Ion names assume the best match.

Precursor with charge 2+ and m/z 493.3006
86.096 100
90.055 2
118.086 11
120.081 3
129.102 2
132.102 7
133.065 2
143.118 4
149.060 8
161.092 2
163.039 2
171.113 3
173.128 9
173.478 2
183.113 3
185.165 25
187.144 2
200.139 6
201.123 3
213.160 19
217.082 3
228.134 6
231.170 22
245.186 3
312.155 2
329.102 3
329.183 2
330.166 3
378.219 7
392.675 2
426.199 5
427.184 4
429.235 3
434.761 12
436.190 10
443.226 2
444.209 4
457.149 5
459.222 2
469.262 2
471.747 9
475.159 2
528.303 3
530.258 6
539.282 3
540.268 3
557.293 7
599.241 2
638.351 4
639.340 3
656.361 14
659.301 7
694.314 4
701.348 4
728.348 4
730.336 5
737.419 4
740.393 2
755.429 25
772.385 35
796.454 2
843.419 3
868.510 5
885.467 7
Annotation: Imm-L/I 86.096 | y1 118.086 | int(VT-CO) 173.128 | int(VT-H2O) 183.113 | a2 200.139 | int(VT) 201.123 | y2-H2O 213.160 | int(TD) 217.082 | b2 228.134 | y2 231.170 | b3-NH3 312.155 | b3 329.183 | int(TDI) 330.166 | b4-H2O 426.199 | b4-NH3 427.184 | int(VTDI) 429.235 | b4 444.209 | b5-H2O 539.282 | b5-NH3 540.268 | b5 557.293 | b6-H2O 638.351 | b6-NH3 639.340 | b6 656.361 | b7-H2O 737.419 | b7 755.429 | b8 868.510
Possible sequences:
1. QVTDIVVLV	almost certain
Calculated monoisotopic mass: 984.5855 Da
Explained intensity: 56%
Precursor neutral mass: 984.587 Da

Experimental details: The biological material was derived from Homo sapiens. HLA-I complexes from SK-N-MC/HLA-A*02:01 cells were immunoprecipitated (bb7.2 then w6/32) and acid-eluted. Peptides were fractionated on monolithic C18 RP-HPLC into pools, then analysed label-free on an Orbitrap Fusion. Experimental condition: run type: fraction series; strain: SK-N-MC expressing HLA-A*02:01; material: cells; health: Ewing sarcoma; treatment: interferon gamma; dose: 100 IU/mL; time: 24 h; extract: HLA class I peptides (bb7.2 immunoprecipitation); fraction: 9. The workflow contained no protease digestion step. Fragment spectra were generated by HCD and measured on Orbitrap Fusion.